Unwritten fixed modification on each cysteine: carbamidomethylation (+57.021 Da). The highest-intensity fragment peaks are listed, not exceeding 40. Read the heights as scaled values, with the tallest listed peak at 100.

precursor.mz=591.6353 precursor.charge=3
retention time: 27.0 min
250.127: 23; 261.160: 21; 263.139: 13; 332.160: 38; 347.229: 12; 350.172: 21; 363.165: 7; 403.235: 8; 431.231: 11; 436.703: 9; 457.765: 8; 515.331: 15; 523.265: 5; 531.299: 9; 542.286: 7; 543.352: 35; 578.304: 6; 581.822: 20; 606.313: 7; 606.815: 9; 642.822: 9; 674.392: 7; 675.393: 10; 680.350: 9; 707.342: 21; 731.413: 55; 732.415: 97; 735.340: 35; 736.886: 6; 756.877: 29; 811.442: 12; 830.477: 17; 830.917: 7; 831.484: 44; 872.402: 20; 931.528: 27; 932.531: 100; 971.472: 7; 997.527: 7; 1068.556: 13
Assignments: 261.160 (b2) | 436.703 (y7(2+)) | 523.265 (y4) | 578.304 (y10(2+)) | 642.822 (y11(2+)) | 735.340 (y6) | 756.877 (y13(2+)) | 872.402 (y7) | 971.472 (y8)
Putative peptide: LFVEELAVHPDYQGR - near certain
Formula: C81H121N21O24
Calculated monoisotopic mass: 1771.8893 Da
Precursor error: -3.0 ppm
Explained intensity: 17%
Source protein: Acetyltransferase, GNAT family (MXAN_6182, Q1CZ60)
Residues: 105-119
Order not shown by the fragments: L1-F2, V3-E4, L6-A7, P10-D11, Y12-R15

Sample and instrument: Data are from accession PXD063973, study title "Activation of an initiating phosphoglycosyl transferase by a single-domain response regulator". Origin (species): Myxococcus xanthus DK 1622. Experimental condition: strain: DK1622 background; material: cells. The enzyme used for digestion was trypsin. The peptide ions were fragmented by HCD; the mass spectrometer was Orbitrap Exploris 480.